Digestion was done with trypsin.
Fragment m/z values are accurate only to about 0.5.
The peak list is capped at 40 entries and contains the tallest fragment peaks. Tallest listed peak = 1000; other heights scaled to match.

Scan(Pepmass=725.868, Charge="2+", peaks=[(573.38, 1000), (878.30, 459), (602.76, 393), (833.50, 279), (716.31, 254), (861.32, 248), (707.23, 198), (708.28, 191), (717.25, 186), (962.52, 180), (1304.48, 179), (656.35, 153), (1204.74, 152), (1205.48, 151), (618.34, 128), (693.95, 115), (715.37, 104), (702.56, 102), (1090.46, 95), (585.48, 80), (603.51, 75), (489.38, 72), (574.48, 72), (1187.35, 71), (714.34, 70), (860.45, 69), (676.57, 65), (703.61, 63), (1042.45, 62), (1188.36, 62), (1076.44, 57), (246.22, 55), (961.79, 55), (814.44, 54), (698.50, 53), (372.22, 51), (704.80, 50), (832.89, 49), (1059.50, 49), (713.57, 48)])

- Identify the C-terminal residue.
  Lysine, i.e. K.

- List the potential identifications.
  VFNQELM[+15.9949]PTEVK
ID confidence: firm, 99%

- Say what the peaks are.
  m/z 573.38: y5+
m/z 878.30: b7+
m/z 602.76: y10++
m/z 833.50: y7+
m/z 861.32: b7-NH3+
m/z 962.52: y8+
m/z 1304.48: b11+
m/z 1204.74: y10+
m/z 1205.48: b10+
m/z 618.34: b5+
m/z 1090.46: y9+
m/z 489.38: b4+
m/z 574.48: y5+ isotope
m/z 714.34: b6-NH3+
m/z 860.45: b7-H2O+
m/z 676.57: y11++
m/z 1076.44: b9+
m/z 246.22: y2+
m/z 1059.50: b9-NH3+
m/z 713.57: b6-H2O+

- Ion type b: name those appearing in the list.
  b4, b5, b7, b9, b10 and b11.

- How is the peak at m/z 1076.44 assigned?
  Peak at m/z 1076.44, assigned b9+: the first 9 residues (VFNQELMPT), charge 1+.

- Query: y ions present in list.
  y2, y5, y7, y8, y9, y10 and y11.